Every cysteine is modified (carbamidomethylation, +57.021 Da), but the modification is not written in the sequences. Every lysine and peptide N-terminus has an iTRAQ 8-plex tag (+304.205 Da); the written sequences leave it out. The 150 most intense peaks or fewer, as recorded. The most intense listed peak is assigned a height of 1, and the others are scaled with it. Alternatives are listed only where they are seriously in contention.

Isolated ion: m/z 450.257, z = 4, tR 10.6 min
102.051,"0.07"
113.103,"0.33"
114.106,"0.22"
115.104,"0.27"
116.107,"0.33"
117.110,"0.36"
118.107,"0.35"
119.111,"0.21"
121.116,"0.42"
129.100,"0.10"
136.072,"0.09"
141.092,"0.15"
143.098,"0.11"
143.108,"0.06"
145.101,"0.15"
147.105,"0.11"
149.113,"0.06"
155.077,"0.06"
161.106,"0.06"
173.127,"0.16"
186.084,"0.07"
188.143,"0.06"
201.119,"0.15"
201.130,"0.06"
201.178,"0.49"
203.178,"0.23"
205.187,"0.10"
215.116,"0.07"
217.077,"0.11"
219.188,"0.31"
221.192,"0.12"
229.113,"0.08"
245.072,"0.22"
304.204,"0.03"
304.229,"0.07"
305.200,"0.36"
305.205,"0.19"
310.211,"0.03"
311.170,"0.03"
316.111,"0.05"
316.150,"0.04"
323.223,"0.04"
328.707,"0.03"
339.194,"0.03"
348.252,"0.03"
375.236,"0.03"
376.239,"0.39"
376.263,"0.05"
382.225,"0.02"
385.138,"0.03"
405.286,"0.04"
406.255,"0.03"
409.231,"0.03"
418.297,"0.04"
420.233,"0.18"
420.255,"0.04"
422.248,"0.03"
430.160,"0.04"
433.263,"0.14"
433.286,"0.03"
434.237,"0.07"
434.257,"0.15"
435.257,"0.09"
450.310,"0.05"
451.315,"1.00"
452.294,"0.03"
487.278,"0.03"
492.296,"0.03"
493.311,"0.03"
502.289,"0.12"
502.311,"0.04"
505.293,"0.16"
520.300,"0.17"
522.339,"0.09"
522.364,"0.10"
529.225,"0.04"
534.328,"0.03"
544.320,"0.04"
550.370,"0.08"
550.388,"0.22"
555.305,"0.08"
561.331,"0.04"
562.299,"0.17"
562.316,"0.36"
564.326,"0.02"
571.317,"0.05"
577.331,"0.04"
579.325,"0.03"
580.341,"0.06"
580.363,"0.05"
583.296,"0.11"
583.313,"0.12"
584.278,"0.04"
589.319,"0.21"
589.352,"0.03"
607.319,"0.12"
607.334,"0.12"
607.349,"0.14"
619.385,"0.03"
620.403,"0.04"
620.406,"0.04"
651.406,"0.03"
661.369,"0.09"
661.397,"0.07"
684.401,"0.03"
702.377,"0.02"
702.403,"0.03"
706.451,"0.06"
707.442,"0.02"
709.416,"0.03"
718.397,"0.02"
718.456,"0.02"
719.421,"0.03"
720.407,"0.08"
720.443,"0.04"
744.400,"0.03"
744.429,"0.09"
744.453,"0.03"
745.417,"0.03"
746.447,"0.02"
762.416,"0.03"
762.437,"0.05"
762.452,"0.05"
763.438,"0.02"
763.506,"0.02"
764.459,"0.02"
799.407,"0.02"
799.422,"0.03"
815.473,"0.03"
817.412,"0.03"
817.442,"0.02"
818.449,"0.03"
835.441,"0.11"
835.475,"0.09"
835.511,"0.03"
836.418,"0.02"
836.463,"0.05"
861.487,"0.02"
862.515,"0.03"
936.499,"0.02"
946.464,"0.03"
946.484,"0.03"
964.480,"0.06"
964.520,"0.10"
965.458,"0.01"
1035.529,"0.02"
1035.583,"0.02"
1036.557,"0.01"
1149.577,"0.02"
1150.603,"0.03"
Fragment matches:
550.388 y2 +VK
763.506 y4 +NV
433.263 b2 +AG
520.300 b3 +S
607.334 b4 +S
720.407 b5 +I
835.441 b6 +D
964.480 b7 +E
1035.529 b8 +A
1149.577 b9 +N
502.289 b3-H2O
589.319 b4-H2O
702.403 b5-H2O
817.442 b6-H2O
946.484 b7-H2O
348.252 a1
492.296 a3
113.103 reporter
114.106 reporter
115.104 reporter
116.107 reporter
117.110 reporter
118.107 reporter
119.111 reporter
121.116 reporter
Possible sequences:
1) AGSSIDEANVVK: 0.90
Mods: only the fixed ones | Elemental formula: C63[13C]14H132N20[15N]2O26 | Matched intensity: 28% | Bond coverage: 9 of 11 | Order not fixed by the main ion series: A1-G2, V11-K12

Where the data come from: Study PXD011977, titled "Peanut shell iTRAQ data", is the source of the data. Material from Arachis hypogaea was analysed. Sample details: run type: fraction series; material: shell; extract: high-pH reversed-phase peptide fraction; itraq channels: mixed treatment conditions. Digested with trypsin. Instrument = TripleTOF 5600.